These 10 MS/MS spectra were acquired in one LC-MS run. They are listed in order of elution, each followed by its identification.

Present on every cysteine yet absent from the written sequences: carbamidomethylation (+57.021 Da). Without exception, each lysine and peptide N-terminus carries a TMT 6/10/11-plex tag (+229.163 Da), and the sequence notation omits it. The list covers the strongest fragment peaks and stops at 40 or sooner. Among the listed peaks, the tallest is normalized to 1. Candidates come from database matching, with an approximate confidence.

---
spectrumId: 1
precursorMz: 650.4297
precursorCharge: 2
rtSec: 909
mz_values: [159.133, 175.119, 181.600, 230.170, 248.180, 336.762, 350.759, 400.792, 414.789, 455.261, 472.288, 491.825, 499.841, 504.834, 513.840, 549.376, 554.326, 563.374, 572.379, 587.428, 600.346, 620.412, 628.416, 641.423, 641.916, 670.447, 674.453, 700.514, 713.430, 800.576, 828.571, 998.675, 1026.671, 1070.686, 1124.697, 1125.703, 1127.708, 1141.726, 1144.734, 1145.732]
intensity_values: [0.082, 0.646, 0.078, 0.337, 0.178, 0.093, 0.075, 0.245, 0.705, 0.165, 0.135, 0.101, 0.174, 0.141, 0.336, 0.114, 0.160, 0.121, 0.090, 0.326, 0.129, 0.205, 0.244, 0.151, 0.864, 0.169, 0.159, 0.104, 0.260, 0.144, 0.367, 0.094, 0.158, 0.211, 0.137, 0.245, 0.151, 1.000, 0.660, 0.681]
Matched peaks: 175.119 y1, 230.170 cleaved tag, 455.261 y4-17, 472.288 y4, 504.834 b5-18(2+), 513.840 b5(2+), 563.374 b6(2+), 587.428 b1, 600.346 y5, 641.423 prec-18(2+), 641.916 prec-17(2+), 700.514 b2, 713.430 y6, 800.576 a3, 828.571 b3, 998.675 a5, 1026.671 b5
Sequence: KLQPTVR
Est. probability: 0.95
Chemical formula: C53[13C]8H108N14[15N]2O14 | Calculated monoisotopic mass: 1298.8440 Da | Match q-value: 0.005

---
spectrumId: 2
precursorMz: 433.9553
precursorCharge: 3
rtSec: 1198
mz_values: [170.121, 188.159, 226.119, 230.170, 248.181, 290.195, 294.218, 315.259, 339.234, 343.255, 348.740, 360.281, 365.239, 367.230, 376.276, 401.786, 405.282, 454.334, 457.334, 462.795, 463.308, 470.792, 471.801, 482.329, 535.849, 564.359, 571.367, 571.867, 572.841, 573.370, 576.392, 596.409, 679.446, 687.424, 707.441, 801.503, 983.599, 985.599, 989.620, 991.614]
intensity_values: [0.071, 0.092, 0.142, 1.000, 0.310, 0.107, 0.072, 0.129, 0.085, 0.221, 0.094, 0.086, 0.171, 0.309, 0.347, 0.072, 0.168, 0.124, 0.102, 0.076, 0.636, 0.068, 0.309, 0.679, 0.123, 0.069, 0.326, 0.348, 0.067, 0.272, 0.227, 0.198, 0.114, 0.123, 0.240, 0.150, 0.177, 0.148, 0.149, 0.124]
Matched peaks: 230.170 cleaved tag, 290.195 b3-17(2+), 315.259 a1, 343.255 b1, 376.276 y1, 462.795 b6(2+), 463.308 y2, 470.792 y6-17(2+), 482.329 b2-17, 576.392 y3, 596.409 b3, 687.424 y4-17, 707.441 b4-17, 801.503 y5
Sequence: IRPQLSK
Est. probability: 0.99
Chemical formula: C53[13C]8H108N14[15N]2O14 | Calculated monoisotopic mass: 1298.8440 Da | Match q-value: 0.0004 | Protein's organism: Rattus norvegicus

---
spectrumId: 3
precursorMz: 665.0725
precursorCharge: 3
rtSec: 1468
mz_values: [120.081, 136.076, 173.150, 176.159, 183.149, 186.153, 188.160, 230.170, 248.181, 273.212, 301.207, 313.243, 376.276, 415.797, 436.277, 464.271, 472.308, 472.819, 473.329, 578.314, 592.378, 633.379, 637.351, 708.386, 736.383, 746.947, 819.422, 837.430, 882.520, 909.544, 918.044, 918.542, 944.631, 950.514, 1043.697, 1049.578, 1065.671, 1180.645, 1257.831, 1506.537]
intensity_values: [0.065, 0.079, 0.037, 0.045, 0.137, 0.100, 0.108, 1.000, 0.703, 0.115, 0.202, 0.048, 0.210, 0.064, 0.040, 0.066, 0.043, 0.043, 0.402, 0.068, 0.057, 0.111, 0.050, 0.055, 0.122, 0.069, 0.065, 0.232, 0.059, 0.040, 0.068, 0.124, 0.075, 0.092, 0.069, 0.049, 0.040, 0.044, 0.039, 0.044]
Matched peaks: 136.076 imm(Y), 230.170 cleaved tag, 273.212 a1, 301.207 b1, 376.276 y1, 415.797 y3(2+), 436.277 a2, 464.271 b2, 472.819 y4(2+), 473.329 y2, 578.314 b4, 708.386 a6, 736.383 b6, 819.422 b7-18, 837.430 b7, 944.631 y4, 950.514 b8, 1043.697 y5, 1049.578 b9, 1257.831 y7
Sequence: AYGGSATIVNKPK
Est. probability: 0.99
Chemical formula: C82[13C]12H156N19[15N]3O24 | Calculated monoisotopic mass: 1992.1976 Da | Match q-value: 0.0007 | Protein's organism: Rattus norvegicus

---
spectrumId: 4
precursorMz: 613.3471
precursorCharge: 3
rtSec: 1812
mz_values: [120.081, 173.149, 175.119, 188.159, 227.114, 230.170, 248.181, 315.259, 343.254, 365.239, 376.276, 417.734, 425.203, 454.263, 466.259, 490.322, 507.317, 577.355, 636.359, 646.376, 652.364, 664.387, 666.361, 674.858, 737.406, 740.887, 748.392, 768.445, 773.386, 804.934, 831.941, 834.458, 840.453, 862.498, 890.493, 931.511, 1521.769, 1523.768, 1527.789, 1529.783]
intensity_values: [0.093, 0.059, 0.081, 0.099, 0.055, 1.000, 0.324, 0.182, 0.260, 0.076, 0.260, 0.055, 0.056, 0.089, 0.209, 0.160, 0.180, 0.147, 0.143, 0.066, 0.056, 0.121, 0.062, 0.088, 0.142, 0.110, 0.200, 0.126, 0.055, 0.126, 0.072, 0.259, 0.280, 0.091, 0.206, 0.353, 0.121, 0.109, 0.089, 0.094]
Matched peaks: 120.081 imm(F), 230.170 cleaved tag, 315.259 a1, 343.254 b1, 376.276 y1, 417.734 y5(2+), 425.203 PPTE internal, 454.263 b6(2+), 466.259 y6(2+), 490.322 b2, 507.317 y2, 577.355 b3, 636.359 y3, 646.376 b4-18, 664.387 b4, 666.361 b10(2+), 674.858 y10(2+), 737.406 y4, 748.392 y11(2+), 834.458 y5, 890.493 b6-17, 931.511 y6
Sequence: LFSSSRPPTEMK
Est. probability: 0.99
Chemical formula: C76[13C]8H138N18[15N]2O23S | Calculated monoisotopic mass: 1837.0173 Da | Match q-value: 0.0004

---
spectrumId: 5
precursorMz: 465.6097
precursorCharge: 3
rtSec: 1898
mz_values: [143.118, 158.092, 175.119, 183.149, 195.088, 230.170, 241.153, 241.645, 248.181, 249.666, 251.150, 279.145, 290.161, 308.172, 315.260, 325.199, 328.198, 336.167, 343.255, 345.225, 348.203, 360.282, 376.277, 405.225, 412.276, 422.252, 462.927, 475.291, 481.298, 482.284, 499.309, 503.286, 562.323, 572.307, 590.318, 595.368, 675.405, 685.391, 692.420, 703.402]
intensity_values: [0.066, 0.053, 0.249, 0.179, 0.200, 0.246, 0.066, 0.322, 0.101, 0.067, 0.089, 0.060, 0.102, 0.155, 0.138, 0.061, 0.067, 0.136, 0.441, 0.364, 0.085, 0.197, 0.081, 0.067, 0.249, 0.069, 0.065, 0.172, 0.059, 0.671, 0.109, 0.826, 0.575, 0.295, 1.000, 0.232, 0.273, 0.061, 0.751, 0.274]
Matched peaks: 158.092 y1-17, 175.119 y1, 195.088 HG internal, 230.170 cleaved tag, 241.645 y4(2+), 251.150 IH internal, 308.172 IHG internal, 315.260 a1, 328.198 y3-17, 343.255 b1, 345.225 y3, 348.203 PIH internal, 405.225 PIHG internal, 475.291 a2, 482.284 y4, 503.286 b2, 562.323 a3, 572.307 b3-18, 590.318 b3, 595.368 y5, 675.405 a4, 685.391 b4-18, 692.420 y6, 703.402 b4
Sequence: LCSIPIHGIR
Est. probability: 0.99
Chemical formula: C59[13C]4H108N17[15N]O15S | Calculated monoisotopic mass: 1393.8067 Da | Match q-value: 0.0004 | Protein's organism: Rattus norvegicus

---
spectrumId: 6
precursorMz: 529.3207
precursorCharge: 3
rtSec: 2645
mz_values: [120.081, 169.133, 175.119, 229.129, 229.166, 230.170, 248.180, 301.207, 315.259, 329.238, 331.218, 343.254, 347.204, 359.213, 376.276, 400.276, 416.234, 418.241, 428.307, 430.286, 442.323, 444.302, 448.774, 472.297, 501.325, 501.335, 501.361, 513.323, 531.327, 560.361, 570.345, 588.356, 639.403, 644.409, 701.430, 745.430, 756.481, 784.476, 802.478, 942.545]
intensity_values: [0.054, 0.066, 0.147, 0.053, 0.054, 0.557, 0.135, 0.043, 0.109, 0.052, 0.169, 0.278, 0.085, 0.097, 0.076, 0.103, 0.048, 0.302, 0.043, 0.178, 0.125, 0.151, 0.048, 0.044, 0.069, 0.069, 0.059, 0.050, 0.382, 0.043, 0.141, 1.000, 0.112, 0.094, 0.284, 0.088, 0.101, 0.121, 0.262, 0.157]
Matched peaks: 175.119 y1, 229.129 y2-17, 230.170 cleaved tag, 331.218 b1, 347.204 y3, 418.241 y4, 444.302 b2, 513.323 b3-18, 560.361 a4, 570.345 b4-18, 588.356 b4, 644.409 y6, 701.430 y7, 756.481 a6, 784.476 b6, 802.478 y8, 942.545 b8
Sequence: TLSGPVTGLLATAR
Est. probability: 0.99
Chemical formula: C67[13C]4H125N18[15N]O21 | Calculated monoisotopic mass: 1584.9402 Da | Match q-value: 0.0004 | Protein's organism: Rattus norvegicus

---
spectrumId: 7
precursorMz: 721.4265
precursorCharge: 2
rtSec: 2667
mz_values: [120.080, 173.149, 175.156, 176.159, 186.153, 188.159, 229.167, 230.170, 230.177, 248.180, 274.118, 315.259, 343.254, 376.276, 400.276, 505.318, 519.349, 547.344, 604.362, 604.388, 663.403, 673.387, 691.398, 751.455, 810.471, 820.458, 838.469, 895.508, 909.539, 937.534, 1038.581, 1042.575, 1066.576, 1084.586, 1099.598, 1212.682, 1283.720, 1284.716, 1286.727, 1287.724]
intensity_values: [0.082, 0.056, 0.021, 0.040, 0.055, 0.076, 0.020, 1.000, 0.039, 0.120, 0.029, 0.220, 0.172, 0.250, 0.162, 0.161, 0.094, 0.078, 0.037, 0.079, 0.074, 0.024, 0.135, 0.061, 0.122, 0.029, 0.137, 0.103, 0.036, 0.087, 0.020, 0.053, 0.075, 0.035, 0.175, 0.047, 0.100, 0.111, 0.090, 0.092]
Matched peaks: 120.080 imm(F), 230.170 cleaved tag, 315.259 a1, 343.254 b1, 376.276 y1, 400.276 b2, 505.318 y2, 519.349 a3, 547.344 b3, 604.362 b4, 604.388 y3, 663.403 a5, 673.387 b5-18, 691.398 b5, 751.455 y4, 810.471 a6, 820.458 b6-18, 838.469 b6, 895.508 y6, 909.539 a7, 937.534 b7, 1038.581 a8, 1042.575 y7, 1066.576 b8, 1099.598 y8
Sequence: IGFGSFVEK
Est. probability: 0.85
Other possibilities: LGFGSFVEK [0.10]
Chemical formula: C63[13C]8H110N12[15N]2O17 | Calculated monoisotopic mass: 1440.8382 Da | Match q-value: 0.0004

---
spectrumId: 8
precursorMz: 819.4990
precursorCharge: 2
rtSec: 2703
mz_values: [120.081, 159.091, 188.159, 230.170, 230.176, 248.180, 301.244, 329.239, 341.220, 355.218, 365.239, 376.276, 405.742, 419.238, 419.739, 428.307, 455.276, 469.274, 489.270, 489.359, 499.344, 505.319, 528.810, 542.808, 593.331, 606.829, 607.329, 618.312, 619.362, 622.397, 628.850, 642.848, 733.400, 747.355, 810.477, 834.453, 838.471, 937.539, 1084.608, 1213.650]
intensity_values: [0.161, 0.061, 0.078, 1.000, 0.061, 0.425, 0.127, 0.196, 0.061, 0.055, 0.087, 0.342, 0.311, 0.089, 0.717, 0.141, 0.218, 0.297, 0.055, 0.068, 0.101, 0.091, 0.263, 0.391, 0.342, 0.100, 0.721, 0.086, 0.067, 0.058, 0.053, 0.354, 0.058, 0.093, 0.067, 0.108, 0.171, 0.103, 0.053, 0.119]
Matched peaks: 120.081 imm(F), 230.170 cleaved tag, 301.244 a1, 329.239 b1, 376.276 y1, 428.307 b2, 489.359 y2, 499.344 b3
Sequence: VVAFSSVTELK
Est. probability: 0.98
Chemical formula: C70[13C]8H130N14[15N]2O21 | Calculated monoisotopic mass: 1636.9806 Da | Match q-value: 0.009 | Protein's organism: Rattus norvegicus

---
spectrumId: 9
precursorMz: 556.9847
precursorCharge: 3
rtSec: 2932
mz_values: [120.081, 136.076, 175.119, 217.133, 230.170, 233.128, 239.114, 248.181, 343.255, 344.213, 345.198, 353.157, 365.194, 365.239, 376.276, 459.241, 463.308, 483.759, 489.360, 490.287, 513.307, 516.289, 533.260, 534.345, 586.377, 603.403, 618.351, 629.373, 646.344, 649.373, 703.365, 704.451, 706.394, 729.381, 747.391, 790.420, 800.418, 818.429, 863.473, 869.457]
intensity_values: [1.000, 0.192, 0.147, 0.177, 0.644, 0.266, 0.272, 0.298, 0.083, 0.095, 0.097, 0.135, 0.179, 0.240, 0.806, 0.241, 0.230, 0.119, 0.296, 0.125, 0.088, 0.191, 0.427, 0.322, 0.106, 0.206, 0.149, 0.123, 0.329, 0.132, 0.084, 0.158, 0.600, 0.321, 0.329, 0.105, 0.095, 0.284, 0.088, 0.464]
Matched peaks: 120.081 imm(F), 230.170 cleaved tag, 344.213 y4-17(2+), 345.198 b1, 376.276 y1, 489.360 y2, 533.260 b3, 586.377 y3-17, 603.403 y3, 618.351 a4, 646.344 b4, 704.451 y4, 729.381 b5-18, 747.391 b5, 800.418 b6-18, 818.429 b6
Sequence: DMGLTAFTNLK
Est. probability: 0.99
Chemical formula: C69[13C]8H127N15[15N]2O21S | Calculated monoisotopic mass: 1667.9322 Da | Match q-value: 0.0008

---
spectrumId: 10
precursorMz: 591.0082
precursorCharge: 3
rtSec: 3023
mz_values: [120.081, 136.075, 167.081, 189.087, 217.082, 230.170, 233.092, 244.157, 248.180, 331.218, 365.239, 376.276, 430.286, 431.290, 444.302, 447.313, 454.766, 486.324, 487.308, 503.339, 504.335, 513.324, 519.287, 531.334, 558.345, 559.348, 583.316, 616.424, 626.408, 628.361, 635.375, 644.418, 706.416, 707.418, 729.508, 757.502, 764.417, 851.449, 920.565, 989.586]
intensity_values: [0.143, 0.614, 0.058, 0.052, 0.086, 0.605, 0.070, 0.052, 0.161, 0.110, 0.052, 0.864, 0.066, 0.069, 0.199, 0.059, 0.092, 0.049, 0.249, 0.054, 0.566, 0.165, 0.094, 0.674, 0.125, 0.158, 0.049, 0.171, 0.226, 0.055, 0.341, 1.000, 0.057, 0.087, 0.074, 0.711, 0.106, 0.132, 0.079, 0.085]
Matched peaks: 136.075 imm(Y), 189.087 SE-28 internal, 217.082 SE internal, 230.170 cleaved tag, 244.157 y2-17(2+), 331.218 b1, 376.276 y1, 444.302 b2, 486.324 y2-18, 487.308 y2-17, 503.339 a3, 504.335 y2, 513.324 b3-18, 531.334 b3, 616.424 a4, 626.408 b4-18, 635.375 y3, 644.418 b4, 729.508 a5, 757.502 b5, 764.417 y4, 851.449 y5, 920.565 b6, 989.586 b7-18
Sequence: TLSLLYSEMQK
Est. probability: 0.99
Chemical formula: C74[13C]8H137N15[15N]2O23S | Calculated monoisotopic mass: 1770.0003 Da | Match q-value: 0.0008

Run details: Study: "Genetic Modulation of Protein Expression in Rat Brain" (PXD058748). The origin of the sample is Rattus norvegicus. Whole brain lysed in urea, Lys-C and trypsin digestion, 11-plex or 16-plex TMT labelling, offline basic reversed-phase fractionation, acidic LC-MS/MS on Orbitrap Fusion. The sample: material: whole brain. The digesting enzyme was trypsin. How were the spectra acquired? On Orbitrap Fusion, using HCD.